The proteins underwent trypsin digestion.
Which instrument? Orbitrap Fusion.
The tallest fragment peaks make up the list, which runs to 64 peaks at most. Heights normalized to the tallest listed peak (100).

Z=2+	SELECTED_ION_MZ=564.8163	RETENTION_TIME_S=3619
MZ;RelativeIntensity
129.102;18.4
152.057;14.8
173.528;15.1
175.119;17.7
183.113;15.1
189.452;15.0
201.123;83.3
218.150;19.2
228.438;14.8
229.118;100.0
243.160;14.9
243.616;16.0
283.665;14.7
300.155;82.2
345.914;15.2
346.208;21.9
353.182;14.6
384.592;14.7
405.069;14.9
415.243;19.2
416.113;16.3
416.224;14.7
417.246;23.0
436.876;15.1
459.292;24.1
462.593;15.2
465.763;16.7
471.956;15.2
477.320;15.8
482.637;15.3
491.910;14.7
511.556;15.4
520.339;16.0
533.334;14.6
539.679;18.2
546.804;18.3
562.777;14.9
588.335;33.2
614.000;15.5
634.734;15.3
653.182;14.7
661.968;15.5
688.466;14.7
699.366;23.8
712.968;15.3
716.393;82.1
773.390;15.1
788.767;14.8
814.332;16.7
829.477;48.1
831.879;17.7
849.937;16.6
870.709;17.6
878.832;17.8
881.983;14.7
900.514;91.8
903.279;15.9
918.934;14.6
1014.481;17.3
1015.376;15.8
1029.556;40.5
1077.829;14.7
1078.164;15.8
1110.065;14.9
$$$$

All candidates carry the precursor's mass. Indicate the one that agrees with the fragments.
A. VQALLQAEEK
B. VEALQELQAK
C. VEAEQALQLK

It is B, VEALQELQAK.

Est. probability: 0.99
Peak identities:
- y1-H2O, 129.102
- a2, 201.123
- y2, 218.150
- b2, 229.118
- b3, 300.155
- y3, 346.208
- y7^2, 415.243
- y4, 459.292
- y5, 588.335
- y6-NH3, 699.366
- y6, 716.393
- y7, 829.477
- y8, 900.514
- y9, 1029.556